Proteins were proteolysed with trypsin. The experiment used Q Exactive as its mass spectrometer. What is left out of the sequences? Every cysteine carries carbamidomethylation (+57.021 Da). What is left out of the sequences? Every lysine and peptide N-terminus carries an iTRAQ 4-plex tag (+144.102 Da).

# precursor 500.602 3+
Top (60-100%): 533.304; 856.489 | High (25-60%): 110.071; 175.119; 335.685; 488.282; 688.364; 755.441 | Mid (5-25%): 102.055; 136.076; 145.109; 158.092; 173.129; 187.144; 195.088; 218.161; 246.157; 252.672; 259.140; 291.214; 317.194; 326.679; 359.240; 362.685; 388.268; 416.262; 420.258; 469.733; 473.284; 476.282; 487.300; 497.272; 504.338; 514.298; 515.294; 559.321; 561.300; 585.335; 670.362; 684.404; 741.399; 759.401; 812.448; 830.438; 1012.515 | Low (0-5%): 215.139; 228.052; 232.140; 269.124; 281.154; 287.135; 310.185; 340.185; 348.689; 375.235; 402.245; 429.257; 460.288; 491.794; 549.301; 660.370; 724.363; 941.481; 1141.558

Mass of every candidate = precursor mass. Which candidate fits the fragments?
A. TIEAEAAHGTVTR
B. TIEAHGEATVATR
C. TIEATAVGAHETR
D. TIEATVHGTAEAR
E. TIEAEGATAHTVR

Option: A; peptide: TIEAEAAHGTVTR. Totals of matched b and y ions: 17 for A, 9 for B, 9 for C, 9 for D and 11 for E.

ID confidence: 0.99
Peak assignments: immonium E = 102.06; immonium H = 110.07; tag ion = 145.11; y1-NH3 = 158.09; y1 = 175.12; internal HG = 195.09; a1 = 218.16; b1 = 246.16; y2-NH3 = 259.14; y6-H2O^2 = 326.68; y6^2 = 335.69; b2 = 359.24; y3 = 375.24; a3 = 460.29; y4 = 476.28; b3 = 488.28; y5-H2O = 515.29; y5 = 533.30; b4 = 559.32; a5 = 660.37; y6 = 670.36; b5 = 688.36; y7 = 741.40; b6 = 759.40; b7 = 830.44; y9 = 941.48; y10 = 1012.52; y11 = 1141.56